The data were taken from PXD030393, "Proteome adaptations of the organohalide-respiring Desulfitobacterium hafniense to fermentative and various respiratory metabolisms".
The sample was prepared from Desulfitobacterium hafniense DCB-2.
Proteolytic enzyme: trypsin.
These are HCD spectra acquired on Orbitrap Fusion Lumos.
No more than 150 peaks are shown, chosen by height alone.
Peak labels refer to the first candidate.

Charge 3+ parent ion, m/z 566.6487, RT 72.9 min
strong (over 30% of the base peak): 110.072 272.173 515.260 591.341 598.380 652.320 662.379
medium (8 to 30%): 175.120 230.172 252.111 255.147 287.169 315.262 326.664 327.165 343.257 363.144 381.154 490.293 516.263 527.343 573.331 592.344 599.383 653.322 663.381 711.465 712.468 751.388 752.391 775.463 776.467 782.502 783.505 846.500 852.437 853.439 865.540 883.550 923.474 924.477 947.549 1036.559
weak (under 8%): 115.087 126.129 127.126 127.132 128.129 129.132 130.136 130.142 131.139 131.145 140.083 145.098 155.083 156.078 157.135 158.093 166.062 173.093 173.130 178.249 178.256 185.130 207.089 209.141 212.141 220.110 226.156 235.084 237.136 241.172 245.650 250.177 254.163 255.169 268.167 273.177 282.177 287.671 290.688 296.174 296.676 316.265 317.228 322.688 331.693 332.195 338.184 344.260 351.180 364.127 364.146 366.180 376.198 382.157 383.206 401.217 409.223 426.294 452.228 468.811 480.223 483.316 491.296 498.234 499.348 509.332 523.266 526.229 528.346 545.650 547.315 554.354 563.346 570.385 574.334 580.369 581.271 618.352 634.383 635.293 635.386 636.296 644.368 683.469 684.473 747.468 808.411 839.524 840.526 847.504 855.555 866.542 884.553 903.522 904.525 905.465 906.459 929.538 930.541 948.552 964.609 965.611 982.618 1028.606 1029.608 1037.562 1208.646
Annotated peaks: 110.072 is immonium H, 126.129 is reporter ion, 127.126 is reporter ion, 127.132 is reporter ion, 128.129 is reporter ion, 129.132 is reporter ion, 130.136 is reporter ion, 130.142 is reporter ion, 131.139 is reporter ion, 131.145 is reporter ion, 145.098 is internal-TA-CO, 155.083 is internal-TA-H2O, 157.135 is internal-AL-CO, 158.093 is y1-NH3, 173.093 is internal-TA, 175.120 is y1, 185.130 is internal-AL, 209.141 is internal-VH-CO, 230.172 is tag ion, 237.136 is internal-VH, 252.111 is internal-HN, 254.163 is y2-H2O, 255.147 is y2-NH3, 272.173 is y2, 273.177 is y2 isotope, 315.262 is a1, 316.265 is a1 isotope, 326.664 is y5(2+), 327.165 is y5(2+) isotope, 338.184 is internal-TVH, 343.257 is b1, 344.260 is b1 isotope, 351.180 is internal-VHN, 363.144 is internal-HNE-H2O, 364.146 is internal-HNE-H2O isotope, 376.198 is y6(2+), 381.154 is internal-HNE, 382.157 is internal-HNE isotope, 383.206 is y3-H2O, 401.217 is y3, 409.223 is internal-ATVH, 426.294 is b2-CH4SO, 452.228 is internal-TVHN, 480.223 is internal-VHNE, 490.293 is b2, 491.296 is b2 isotope, 498.234 is y4-NH3, 515.260 is y4, 516.263 is y4 isotope, 527.343 is b3-CH4SO, 528.346 is b3-CH4SO isotope, 563.346 is a3, 573.331 is b3-H2O, 574.334 is b3-H2O isotope, 591.341 is b3, 592.344 is b3 isotope, 598.380 is b4-CH4SO, 599.383 is b4-CH4SO isotope, 634.383 is a4, 635.293 is y5-NH3, 635.386 is a4 isotope, 636.296 is y5-NH3 isotope, 644.368 is b4-H2O, 652.320 is y5, 653.322 is y5 isotope, 662.379 is b4, 663.381 is b4 isotope, 711.465 is b5-CH4SO, 712.468 is b5-CH4SO isotope, 747.468 is a5, 751.388 is y6, 752.391 is y6 isotope, 775.463 is b5, 776.467 is b5 isotope, 782.502 is b6-CH4SO, 783.505 is b6-CH4SO isotope, 846.500 is b6, 847.504 is b6 isotope, 852.437 is y7, 853.439 is y7 isotope, 883.550 is b7-CH4SO, 884.553 is b7-CH4SO isotope, 905.465 is y8-H2O, 923.474 is y8, 924.477 is y8 isotope, 929.538 is b7-H2O, 930.541 is b7-H2O isotope, 947.549 is b7, 948.552 is b7 isotope, 982.618 is b8-CH4SO, 1028.606 is b8-H2O, 1029.608 is b8-H2O isotope, 1036.559 is y9, 1037.562 is y9 isotope, 1208.646 is y11
Rank 1: (tmt)-LM(ox)TALATVHNEPR, probability 99%
Modifications: a TMT 6/10/11-plex tag on the N-terminus and oxidation on M2
Chemical formula: C70[13C]4H125N20[15N]O22S
Theoretical neutral mass: 1696.9133 Da
Error: +6.4 ppm
Intensity explained: 86%
Backbone bonds with an ion: 12 of 12
Protein match: LUD domain-containing protein (Dhaf_3084, B8G046)
Species: Desulfitobacterium hafniense
Order not fixed by the main ion series: none